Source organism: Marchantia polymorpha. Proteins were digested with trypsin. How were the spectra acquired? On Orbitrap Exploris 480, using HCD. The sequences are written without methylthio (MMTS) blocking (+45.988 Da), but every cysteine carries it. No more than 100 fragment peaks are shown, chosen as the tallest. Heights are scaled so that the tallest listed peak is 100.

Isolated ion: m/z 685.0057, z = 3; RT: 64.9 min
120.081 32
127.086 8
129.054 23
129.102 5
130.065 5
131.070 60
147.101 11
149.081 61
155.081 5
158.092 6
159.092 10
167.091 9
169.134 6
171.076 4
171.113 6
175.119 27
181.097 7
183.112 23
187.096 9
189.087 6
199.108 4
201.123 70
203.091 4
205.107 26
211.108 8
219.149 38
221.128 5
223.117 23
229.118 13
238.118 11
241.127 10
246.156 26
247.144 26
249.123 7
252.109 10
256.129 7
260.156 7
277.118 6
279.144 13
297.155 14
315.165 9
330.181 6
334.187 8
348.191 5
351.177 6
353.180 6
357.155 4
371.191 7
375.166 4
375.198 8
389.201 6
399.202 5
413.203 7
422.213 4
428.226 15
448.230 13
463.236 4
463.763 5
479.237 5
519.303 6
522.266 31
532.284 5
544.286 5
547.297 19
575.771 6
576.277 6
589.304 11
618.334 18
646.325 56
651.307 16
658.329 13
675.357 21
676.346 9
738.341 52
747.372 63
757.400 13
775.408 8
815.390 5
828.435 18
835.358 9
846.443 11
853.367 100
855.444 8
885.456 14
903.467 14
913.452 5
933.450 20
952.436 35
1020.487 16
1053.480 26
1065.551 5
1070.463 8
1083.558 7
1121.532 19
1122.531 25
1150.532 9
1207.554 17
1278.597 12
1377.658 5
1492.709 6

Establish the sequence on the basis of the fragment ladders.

The precursor ion (m/z 685.0057, charge 3+) has a neutral mass of 2051.995 Da.

y-ion series, C-terminus onward, starting at 19.018 (water plus a proton):
y1 175.119: +156.101 = R
y2 246.156: +71.037 = A
y3 375.198: +129.042 = E
y4 522.266: +147.068 = F
y5 651.307: +129.041 = E
y6 738.341: +87.034 = S
y7 853.367: +115.026 = D
y8 952.436: +99.069 = V
y9 1053.480: +101.044 = T
y10 1150.532: +97.052 = P
y11 1207.554: +57.022 = G
y12 1278.597: +71.043 = A
y13 1377.658: +99.061 = V
Step from the last y ion to MH+: 675.34 = unidentified residues

From a start of one proton (1.007), the b ions read from the N-terminal end:
b2 229.118: +228.111 = a gap that fits D + L/I, or E + V, or M + P (order open)
b? 676.346: +447.228 = unidentified residues
b? 775.408: +99.062 = V
b? 846.443: +71.035 = A
b? 903.467: +57.024 = G

Together the steps give [228.111][447.228]VAGPTVDSEFEAR, with each open stretch written as its mass.

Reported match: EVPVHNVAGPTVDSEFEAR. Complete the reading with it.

EV accounts for the 228.111 gap (calc. 228.111).
PVHN accounts for the 447.228 gap (calc. 447.223).
Whole peptide: calculated 2051.991 Da, measured 2051.995.

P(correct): 0.99
Fragment annotation: imm. F at 120.081; GP-28 internal at 127.086; GP internal at 155.081; y1-17 at 158.092; VA internal at 171.113; y1 at 175.119; PT-18 internal at 181.097; PT internal at 199.108; a2 at 201.123; b2-18 at 211.108; b2 at 229.118; GPT-18 internal at 238.118; y2 at 246.156; EF-28 internal at 249.123; HN internal at 252.109; GPT internal at 256.129; EF internal at 277.118; PVH internal at 334.187; VHN internal at 351.177; y3 at 375.198; PTVD internal at 413.203; HNVA internal at 422.213; PVHN internal at 448.230; y4 at 522.266; b5-18 at 544.286; PVHNV internal at 547.297; y10^2 at 575.771; y10^2+i at 576.277; PVHNVA internal at 618.334; y5 at 651.307; b13^2 at 658.329; b6 at 676.346; y6 at 738.341; b7-18 at 757.400; b7 at 775.408; b8-18 at 828.435; y7-18 at 835.358; b8 at 846.443; y7 at 853.367; b9-18 at 885.456; b9 at 903.467; y8 at 952.436; y9 at 1053.480; b11-18 at 1083.558; y10 at 1150.532; y11 at 1207.554; y12 at 1278.597; y13 at 1377.658